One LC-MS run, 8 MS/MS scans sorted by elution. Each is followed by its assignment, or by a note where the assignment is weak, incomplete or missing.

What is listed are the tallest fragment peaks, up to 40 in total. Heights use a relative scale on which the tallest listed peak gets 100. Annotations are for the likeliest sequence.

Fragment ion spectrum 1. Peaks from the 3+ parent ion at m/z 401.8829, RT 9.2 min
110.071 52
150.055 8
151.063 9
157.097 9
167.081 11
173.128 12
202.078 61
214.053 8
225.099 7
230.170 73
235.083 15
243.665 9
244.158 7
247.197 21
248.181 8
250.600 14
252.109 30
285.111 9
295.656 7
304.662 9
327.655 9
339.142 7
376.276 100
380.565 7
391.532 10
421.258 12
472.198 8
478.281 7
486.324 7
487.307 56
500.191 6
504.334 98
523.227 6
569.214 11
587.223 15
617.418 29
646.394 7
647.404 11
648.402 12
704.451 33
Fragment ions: {"y(1) +K[+229.1629]": 376.276, "y(2) +Q": 504.334, "y(3) +I": 617.418, "y(4) +S": 704.451, "y(5)^2 +H": 421.258, "y(6)^2 +N": 478.281, "b(4)": 500.191, "b(4)^2": 250.600, "b(5) +S": 587.223, "y(2)-H2O": 486.324, "y(2)-NH3": 487.307, "y(2)-NH3^2": 244.158, "b(5)-CH4SO": 523.227, "b(5)-H2O": 569.214, "b(5)-H2O^2": 285.111, "a(4)": 472.198, "HS internal": 225.099, "NH internal": 252.109, "NHS internal": 339.142, "imm H": 110.071, "intact tag": 230.170}
Shortlist:
1. TM[+15.9949]NHSIQK[+229.1629] | 0.99
Chemical formula: C47[13C]4H87N14[15N]O16S
Monoisotopic mass: 1202.6280 Da
Precursor error: -1.0 ppm

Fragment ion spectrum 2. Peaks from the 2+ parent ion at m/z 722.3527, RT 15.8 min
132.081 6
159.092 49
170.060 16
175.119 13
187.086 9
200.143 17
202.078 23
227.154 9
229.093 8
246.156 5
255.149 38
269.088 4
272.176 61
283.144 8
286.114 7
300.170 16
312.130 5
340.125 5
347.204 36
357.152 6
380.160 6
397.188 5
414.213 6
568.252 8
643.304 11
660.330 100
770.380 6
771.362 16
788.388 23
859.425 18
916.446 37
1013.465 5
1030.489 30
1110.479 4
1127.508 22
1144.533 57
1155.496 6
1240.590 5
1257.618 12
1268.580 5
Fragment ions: {"y(1) +R": 175.119, "y(2) +A": 246.156, "y(3) +T": 347.204, "y(6) +PTD": 660.330, "y(7) +Q": 788.388, "y(8) +A": 859.425, "y(9) +G": 916.446, "y(10) +N": 1030.489, "y(11) +N": 1144.533, "y(12) +L": 1257.618, "b(2) +WL": 300.170, "b(3) +N": 414.213, "y(6)-NH3": 643.304, "y(7)-H2O": 770.380, "y(7)-NH3": 771.362, "y(10)-NH3": 1013.465, "y(11)-NH3": 1127.508, "y(12)-NH3": 1240.590, "b(3)-NH3": 397.188, "b(5)-NH3": 568.252, "a(2)": 272.176, "NN internal": 229.093, "NNG internal": 286.114, "NNGA internal": 357.152, "imm W": 159.092}
Shortlist:
1. WLNNGAQPTDTAR | 0.99
Chemical formula: C61H94N20O21
Monoisotopic mass: 1442.6902 Da
Precursor error: +0.4 ppm

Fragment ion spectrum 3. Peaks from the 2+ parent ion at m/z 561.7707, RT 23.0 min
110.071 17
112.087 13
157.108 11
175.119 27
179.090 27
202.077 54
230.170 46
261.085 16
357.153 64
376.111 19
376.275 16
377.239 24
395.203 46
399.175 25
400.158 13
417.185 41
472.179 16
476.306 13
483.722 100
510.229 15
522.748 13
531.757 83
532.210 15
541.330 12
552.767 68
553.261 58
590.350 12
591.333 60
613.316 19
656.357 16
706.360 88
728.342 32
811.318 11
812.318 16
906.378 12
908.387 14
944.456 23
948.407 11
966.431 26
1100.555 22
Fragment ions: {"y(1) +R": 175.119, "y(3) +YG": 395.203, "y(4) +D[+21.9819]": 532.210, "b(1) +[+229.1629]-F": 377.239, "b(2) +V": 476.306, "b(3) +D": 591.333, "b(4) +D[+21.9819]": 728.342, "y(1)-H2O": 157.108, "p-H2O^2": 552.767, "p-NH3^2": 553.261, "imm R-NH3": 112.087, "intact tag": 230.170}
Shortlist:
1. [+229.1629]-FVDDYGR + a sodium ion in place of a proton (+21.982 Da) (site open) | 0.90

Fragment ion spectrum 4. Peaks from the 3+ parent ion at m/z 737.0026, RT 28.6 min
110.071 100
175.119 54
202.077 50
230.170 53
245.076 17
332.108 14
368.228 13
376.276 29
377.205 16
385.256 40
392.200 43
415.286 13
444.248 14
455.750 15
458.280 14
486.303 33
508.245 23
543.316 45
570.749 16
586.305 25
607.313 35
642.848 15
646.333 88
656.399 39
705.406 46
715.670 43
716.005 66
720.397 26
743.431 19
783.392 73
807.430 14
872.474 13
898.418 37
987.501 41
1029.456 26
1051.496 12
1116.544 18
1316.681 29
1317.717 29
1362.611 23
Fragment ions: {"y(1) +R": 175.119, "y(3) +PL": 385.256, "y(4) +T": 486.303, "y(5) +C[+57.0215]": 646.333, "y(6) +H": 783.392, "y(6)^2": 392.200, "y(7) +D": 898.418, "y(8) +M": 1029.456, "b(1) +[+229.1629]-M[+15.9949]": 377.205, "b(2) +M": 508.245, "b(3) +V": 607.313, "b(4) +L": 720.397, "b(5) +S": 807.430, "b(7) +ED": 1051.496, "y(3)-NH3": 368.228, "y(9)-H2O^2": 570.749, "b(2)-CH4SO": 444.248, "b(3)-CH4SO": 543.316, "b(4)-CH4SO": 656.399, "b(5)-CH4SO": 743.431, "b(6)-CH4SO": 872.474, "b(7)-CH4SO": 987.501, "b(8)-CH4SO": 1116.544, "b(10)-CH4SO": 1362.611, "p-CH4SO^3": 715.670, "ED internal": 245.076, "SED internal": 332.108, "imm H": 110.071, "intact tag": 230.170, "p-CH4SO^3 M+1": 716.005}
Shortlist:
1. [+229.1629]-M[+15.9949]MVLSEDEMDHC[+57.0215]TPLR | 0.95
Chemical formula: C87[13C]4H150N23[15N]O31S4
Monoisotopic mass: 2207.9886 Da
Precursor error: -1.2 ppm
Peptide ends: one end was not made by the enzyme

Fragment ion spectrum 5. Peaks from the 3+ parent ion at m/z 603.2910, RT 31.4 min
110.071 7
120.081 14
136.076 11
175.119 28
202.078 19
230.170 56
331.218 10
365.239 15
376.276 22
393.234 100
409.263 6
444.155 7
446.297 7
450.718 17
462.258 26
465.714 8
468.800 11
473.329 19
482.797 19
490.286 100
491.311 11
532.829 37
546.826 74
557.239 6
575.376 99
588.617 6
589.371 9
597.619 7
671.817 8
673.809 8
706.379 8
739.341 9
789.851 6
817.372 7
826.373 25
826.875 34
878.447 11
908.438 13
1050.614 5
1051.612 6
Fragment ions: {"y(1) +R": 175.119, "y(7)": 878.447, "y(11)^2": 673.809, "b(1) +[+229.1629]-T": 331.218, "b(2) +M": 462.258, "b(4) +PF": 706.379, "p-NH3^3": 597.619, "imm F": 120.081, "imm Y": 136.076, "intact tag": 230.170}
Shortlist:
1. [+229.1629]-TMPFSDQIGNYQR with a sodium ion in place of a proton (+21.982 Da); the site is not settled | 0.40

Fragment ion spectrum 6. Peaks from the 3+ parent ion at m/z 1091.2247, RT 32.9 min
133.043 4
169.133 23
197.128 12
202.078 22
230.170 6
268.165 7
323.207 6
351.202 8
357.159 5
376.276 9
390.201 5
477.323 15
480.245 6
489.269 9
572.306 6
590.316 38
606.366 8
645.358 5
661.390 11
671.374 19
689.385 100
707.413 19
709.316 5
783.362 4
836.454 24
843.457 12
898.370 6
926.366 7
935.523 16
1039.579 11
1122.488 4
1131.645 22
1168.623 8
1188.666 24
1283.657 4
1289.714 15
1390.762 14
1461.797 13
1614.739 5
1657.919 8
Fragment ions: {"y(1) +K[+229.1629]": 376.276, "y(2) +T": 477.323, "y(3) +E": 606.366, "y(4) +T": 707.413, "y(5) +E": 836.454, "y(6) +V": 935.523, "y(8) +PV": 1131.645, "y(9) +G": 1188.666, "y(10) +T": 1289.714, "y(10)^2": 645.358, "y(11) +T": 1390.762, "y(12) +A": 1461.797, "y(14) +PV": 1657.919, "b(1) +[+229.1629]-C[+57.0215]": 390.201, "b(2) +V": 489.269, "b(3) +T": 590.316, "b(4) +V": 689.385, "b(6) +PG": 843.457, "b(8) +PV": 1039.579, "b(9) +E": 1168.623, "b(13)": 1614.739, "b(3)-H2O": 572.306, "b(4)-H2O": 671.374, "a(4)": 661.390, "VP-CO internal": 169.133, "VP internal": 197.128, "PVA internal": 268.165, "VPGP internal": 351.202, "C[+57.0215]PV internal": 357.159, "PGPVE internal": 480.245, "imm C(cam)": 133.043, "intact tag": 230.170}
Shortlist:
1. [+229.1629]-C[+57.0215]VTVPGPVENN[+0.9840]GC[+57.0215]PVATTGPVVETETK[+229.1629] | 0.75
2. [+229.1629]-C[+57.0215]VTVPGPVEN[+0.9840]NGC[+57.0215]PVATTGPVVETETK[+229.1629] | 0.20
The site of the modification is ambiguous.
Source protein: OmpA family protein (EU348_05925, A0A411DK60)

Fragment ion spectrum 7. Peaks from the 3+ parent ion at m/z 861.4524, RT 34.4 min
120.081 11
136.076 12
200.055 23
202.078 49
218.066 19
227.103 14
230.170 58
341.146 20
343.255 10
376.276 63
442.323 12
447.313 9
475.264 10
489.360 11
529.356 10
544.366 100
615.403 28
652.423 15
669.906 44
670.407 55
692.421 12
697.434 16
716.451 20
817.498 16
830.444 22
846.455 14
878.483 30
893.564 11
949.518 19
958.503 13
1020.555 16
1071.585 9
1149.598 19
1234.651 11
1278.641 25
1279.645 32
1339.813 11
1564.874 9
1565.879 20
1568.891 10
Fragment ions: {"y(1) +K[+229.1629]": 376.276, "y(2) +A": 447.313, "y(3) +P": 544.366, "y(4) +A": 615.403, "y(5) +T": 716.451, "y(6) +T": 817.498, "b(1) +[+229.1629]-I": 343.255, "b(2) +V": 442.323, "b(3) +S": 529.356, "b(4) +Y": 692.421, "b(6) +AD": 878.483, "b(7) +A": 949.518, "b(8) +A": 1020.555, "b(9) +Q[+0.9840]": 1149.598, "b(10) +E": 1278.641, "EP internal": 227.103, "PEN internal": 341.146, "imm F": 120.081, "imm Y": 136.076, "intact tag": 230.170, "b(10) M+1": 1279.645}
Shortlist:
1. [+229.1629]-IVSYADAAQ[+0.9840]EPENFTTAPAK[+229.1629] | 0.90
Chemical formula: C110[13C]8H182N24[15N]2O38
Monoisotopic mass: 2581.3317 Da
Precursor error: +1.4 ppm

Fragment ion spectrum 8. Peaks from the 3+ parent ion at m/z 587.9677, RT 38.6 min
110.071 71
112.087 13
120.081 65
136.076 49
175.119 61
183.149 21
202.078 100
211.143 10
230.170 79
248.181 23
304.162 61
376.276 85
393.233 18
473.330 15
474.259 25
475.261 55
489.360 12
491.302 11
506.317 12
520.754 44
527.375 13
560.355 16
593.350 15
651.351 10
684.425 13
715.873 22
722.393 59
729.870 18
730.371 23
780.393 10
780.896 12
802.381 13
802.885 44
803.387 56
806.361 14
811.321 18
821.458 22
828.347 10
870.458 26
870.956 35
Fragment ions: {"y(1) +R": 175.119, "y(2) +E": 304.162, "y(6)": 828.347, "y(8)^2 +VI": 520.754, "b(1) +[+229.1629]-Y": 393.233, "b(2) +L": 506.317, "b(3) +S": 593.350, "b(4) +E": 722.393, "b(5) +V": 821.458, "y(6)-NH3": 811.321, "imm R-NH3": 112.087, "imm F": 120.081, "imm Y": 136.076, "intact tag": 230.170}
Shortlist:
1. [+229.1629]-YLSEVIPFEEER with a sodium ion in place of a proton (+21.982 Da) (unlocalised) | 0.90
Source protein: YicC family protein (EU348_06065, A0A411DK90)

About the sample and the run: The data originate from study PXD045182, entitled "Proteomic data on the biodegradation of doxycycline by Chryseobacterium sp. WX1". Sample from Chryseobacterium sp. P567. Sample details: strain: WX1; material: cells; time: 24 h; medium: doxycycline degradation medium. Proteins were proteolysed with trypsin. Instrument: Orbitrap Exploris 480; fragmentation: HCD.